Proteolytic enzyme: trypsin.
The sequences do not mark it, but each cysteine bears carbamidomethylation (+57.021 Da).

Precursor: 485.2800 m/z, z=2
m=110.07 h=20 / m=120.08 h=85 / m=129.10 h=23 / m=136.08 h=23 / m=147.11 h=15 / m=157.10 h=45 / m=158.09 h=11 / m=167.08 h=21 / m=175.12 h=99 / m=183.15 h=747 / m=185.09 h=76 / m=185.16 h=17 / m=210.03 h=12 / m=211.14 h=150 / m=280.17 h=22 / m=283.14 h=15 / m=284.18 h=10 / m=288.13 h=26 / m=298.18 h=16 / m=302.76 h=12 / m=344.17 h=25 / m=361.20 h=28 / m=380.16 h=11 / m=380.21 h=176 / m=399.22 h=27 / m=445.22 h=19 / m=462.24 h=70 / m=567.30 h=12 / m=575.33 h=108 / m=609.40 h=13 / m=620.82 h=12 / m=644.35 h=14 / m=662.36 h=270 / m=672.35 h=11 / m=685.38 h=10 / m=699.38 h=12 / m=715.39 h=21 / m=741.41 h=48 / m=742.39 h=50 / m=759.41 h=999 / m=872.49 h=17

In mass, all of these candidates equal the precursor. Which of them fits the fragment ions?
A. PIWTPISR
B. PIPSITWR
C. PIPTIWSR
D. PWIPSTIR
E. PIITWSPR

Final answer: B, PIPSITWR. b and y ions that find a matching peak: 5 for A, 9 for B, 6 for C, 2 for D and 5 for E.

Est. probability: 99%
Matched peaks:
- internal PS-CO, 157.10
- y1-NH3, 158.09
- internal PS-H2O, 167.08
- y1, 175.12
- a2, 183.15
- internal PS, 185.09
- b2, 211.14
- internal IPS-H2O, 280.17
- internal TW, 288.13
- internal IPS, 298.18
- y2-NH3, 344.17
- y2, 361.20
- y6^2, 380.21
- internal PSIT, 399.22
- y3-NH3, 445.22
- y3, 462.24
- y4, 575.33
- y5-H2O, 644.35
- y5, 662.36
- y6-H2O, 741.41
- y6-NH3, 742.39
- y6, 759.41
- y7, 872.49